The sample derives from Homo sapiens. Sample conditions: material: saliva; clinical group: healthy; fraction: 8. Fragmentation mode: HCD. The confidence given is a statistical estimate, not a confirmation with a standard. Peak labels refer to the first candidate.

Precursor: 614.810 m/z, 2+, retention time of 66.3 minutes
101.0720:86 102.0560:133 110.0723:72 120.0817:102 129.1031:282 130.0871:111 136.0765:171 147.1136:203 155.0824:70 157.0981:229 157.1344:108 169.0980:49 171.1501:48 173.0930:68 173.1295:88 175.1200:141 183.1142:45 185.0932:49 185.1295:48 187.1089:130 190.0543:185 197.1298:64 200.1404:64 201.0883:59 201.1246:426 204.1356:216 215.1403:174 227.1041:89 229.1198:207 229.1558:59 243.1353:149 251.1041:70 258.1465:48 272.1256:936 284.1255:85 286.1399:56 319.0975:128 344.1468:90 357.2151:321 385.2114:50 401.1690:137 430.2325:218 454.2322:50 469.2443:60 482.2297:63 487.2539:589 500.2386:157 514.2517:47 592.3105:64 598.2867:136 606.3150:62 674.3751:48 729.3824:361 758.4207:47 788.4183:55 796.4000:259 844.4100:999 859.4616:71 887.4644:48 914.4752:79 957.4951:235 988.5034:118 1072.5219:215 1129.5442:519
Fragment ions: Imm-E 102.0560, a2 129.1031, y1-NH3 130.0871, y1 147.1136, int. GP 155.0824, b2 157.0981, y2-NH3 187.1089, int. DI-CO 201.1246, y2 204.1356, int. IE-CO 215.1403, int. PE 227.1041, int. DI 229.1198, int. IE 243.1353, b3 272.1256, int. EGP 284.1255, int. GDI 286.1399, int. DID 344.1468, a4 357.2151, b4 385.2114, int. GDID 401.1690, y4 430.2325, y5-H2O 469.2443, b5-H2O 482.2297, y5 487.2539, b5 500.2386, y6-H2O 598.2867, y7 729.3824, y8 844.4100, y9 957.4951, y10 1072.5219, y11 1129.5442
Putative peptide: VGDIDIEGPEGK [99%]
Chemical formula: C52H85N13O21; Calculated monoisotopic mass: 1227.5983 Da; Explained intensity: 74%